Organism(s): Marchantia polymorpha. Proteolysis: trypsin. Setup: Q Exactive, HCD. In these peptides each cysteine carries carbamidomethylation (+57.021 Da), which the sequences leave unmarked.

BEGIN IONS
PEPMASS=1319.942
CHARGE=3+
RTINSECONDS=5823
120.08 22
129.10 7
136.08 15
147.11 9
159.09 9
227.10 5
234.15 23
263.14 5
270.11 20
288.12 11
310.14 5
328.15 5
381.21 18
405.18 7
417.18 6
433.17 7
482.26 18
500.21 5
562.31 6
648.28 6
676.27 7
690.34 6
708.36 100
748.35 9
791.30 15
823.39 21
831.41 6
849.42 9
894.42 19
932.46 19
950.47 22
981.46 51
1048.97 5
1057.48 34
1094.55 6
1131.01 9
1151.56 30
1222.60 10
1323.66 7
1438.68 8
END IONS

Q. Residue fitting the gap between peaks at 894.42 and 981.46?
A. The match is serine (S): gap 87.04, residue mass 87.03.

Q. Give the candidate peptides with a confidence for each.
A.
1) FLGPFSEATPSYLTGEFPGDYGWDTAGLSADPETFSK, very strong

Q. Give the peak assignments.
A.
| m/z | ion |
|---|---|
| 708.36 | y6 |
| 981.46 | y9 |
| 1057.48 | y20^2+ |
| 1151.56 | y11 |
| 234.15 | y2 |
| 950.47 | b9 |
| 120.08 | imm. F |
| 823.39 | y7 |
| 270.11 | PGD internal |
| 932.46 | b9-18 |
| 894.42 | y8 |
| 482.26 | y4 |
| 381.21 | y3 |
| 136.08 | imm. Y |
| 288.12 | SEA internal |
| 1222.60 | y12 |
| 147.11 | y1 |
| 849.42 | b8 |
| 159.09 | imm. W |
| 1131.01 | y21^2+ |
| 1438.68 | y14 |
| 433.17 | PGDY internal |
| 129.10 | y1-18 |
| 1323.66 | y13 |
| 1094.55 | y10 |
| 562.31 | b5 |
| 417.18 | FPGD internal |
| 831.41 | b8-18 |
| 328.15 | PET internal |
| 1048.97 | y20-17^2+ |
| 310.14 | PET-18 internal |
| 227.10 | PE internal |

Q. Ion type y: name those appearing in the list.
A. y1, y2, y3, y4, y6, y7, y8, y9, y10, y11, y12, y13, y14, y20 and y21.

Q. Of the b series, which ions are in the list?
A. b5, b8 and b9.